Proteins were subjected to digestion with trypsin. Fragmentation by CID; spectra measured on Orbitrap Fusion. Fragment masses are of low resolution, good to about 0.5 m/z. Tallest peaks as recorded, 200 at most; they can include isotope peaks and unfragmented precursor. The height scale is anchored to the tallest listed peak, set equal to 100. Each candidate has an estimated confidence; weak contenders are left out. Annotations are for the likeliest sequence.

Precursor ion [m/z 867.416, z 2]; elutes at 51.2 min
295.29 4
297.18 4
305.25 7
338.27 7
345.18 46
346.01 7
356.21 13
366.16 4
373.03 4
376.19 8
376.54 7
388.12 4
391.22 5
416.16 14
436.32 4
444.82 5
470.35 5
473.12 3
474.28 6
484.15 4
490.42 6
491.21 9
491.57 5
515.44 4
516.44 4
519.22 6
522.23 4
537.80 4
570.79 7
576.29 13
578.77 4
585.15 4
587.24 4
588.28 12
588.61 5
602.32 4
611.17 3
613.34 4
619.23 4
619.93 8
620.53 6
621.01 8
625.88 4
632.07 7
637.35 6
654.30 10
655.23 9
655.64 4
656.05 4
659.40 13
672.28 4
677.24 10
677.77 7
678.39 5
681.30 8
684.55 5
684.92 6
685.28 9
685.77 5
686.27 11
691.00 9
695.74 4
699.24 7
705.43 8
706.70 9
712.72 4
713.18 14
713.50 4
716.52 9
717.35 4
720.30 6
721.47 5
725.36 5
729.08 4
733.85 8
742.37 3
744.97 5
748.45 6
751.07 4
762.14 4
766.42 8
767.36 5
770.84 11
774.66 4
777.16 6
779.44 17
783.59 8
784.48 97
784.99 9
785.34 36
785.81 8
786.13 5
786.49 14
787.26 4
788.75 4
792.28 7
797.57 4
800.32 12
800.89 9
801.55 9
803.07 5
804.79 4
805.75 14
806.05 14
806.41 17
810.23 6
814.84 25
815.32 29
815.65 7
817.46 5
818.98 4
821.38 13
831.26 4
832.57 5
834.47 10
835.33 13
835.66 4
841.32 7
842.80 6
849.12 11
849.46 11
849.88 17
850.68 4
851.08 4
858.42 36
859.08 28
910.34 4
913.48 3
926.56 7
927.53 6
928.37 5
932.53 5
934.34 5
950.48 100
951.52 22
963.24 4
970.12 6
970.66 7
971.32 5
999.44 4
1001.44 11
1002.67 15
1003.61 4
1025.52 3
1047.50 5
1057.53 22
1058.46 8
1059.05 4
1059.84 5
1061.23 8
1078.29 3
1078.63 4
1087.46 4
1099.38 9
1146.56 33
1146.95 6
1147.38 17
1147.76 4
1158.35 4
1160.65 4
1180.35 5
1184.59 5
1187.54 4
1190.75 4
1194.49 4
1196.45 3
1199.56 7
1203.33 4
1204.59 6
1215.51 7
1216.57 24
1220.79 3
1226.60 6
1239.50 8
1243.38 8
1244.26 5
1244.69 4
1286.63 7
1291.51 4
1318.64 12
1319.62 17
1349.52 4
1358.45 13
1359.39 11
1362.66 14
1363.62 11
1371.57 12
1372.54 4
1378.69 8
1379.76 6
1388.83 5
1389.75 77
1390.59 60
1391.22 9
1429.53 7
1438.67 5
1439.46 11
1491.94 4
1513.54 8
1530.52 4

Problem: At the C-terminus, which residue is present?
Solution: Serine, written S.

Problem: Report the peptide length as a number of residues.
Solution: Its length is 18 residues.

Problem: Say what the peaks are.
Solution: 345.18 = y4, 416.16 = y5, 588.28 = y7, 784.48 = y9, 913.48 = y10, 1057.53 = y12, 1378.69 = y15, 356.21 = b3, 519.22 = b4, 576.29 = b5, 677.24 = b6, 821.38 = b8, 950.48 = b9, 1047.50 = b10, 1146.56 = b11, 1318.64 = b13, 1389.75 = b14, 779.44 = b16++, 766.42 = y9-H2O, 338.27 = b3-H2O, 659.40 = b6-H2O, 932.53 = b9-H2O, 1371.57 = b14-H2O, 858.42 = precursor-H2O++, 767.36 = y9-H2O 13C, 951.52 = b9 13C, 1058.46 = y12 13C, 1372.54 = b14-H2O 13C, 1379.76 = y15 13C, 1390.59 = b14 13C

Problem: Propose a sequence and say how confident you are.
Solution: KNIYGTSGEPVGDAPAAS
Chance of being right: 99%

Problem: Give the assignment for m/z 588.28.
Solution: The peak at m/z 588.28 belongs to y7, i.e. the last 7 residues (GDAPAAS), charge 1+.

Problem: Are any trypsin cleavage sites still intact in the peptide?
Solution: Uncut after K1; total 1.